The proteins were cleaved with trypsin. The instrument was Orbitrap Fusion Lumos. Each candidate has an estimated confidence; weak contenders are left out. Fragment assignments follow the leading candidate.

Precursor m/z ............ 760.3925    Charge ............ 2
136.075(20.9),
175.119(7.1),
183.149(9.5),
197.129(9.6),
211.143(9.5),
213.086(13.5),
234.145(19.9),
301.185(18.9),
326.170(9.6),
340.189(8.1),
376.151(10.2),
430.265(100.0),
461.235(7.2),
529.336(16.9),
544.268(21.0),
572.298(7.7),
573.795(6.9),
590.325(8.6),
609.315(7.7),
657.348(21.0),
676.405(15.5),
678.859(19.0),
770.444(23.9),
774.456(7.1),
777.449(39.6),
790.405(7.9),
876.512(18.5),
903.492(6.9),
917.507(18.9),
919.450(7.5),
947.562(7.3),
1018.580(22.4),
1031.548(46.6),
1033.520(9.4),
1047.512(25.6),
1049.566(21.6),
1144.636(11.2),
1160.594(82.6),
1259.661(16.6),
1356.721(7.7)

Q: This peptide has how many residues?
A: 14 residues in total.

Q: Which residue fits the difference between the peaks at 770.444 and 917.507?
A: The gap comes to 147.063. The residue that fits is phenylalanine (F), residue mass 147.068.

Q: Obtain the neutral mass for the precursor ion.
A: 1518.770 Da, obtained as 2 × (m/z − 1.00728).

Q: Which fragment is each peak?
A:
m/z 136.08: imm(Y)
m/z 301.19: y3
m/z 326.17: int(PDL)
m/z 376.15: b3
m/z 544.27: y6
m/z 657.35: y7
m/z 678.86: y13^2
m/z 770.44: y8
m/z 917.51: y9
m/z 1031.55: y10
m/z 1033.52: b9
m/z 1144.64: y11
m/z 1259.66: y12
m/z 1356.72: y13

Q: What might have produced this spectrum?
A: YPDLNFIIGGEGPK
Assignment confidence: 99%
Lower-ranked matches: -

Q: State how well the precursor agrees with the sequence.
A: The m/z should be 760.3932 in theory, so the error is -0.9 ppm.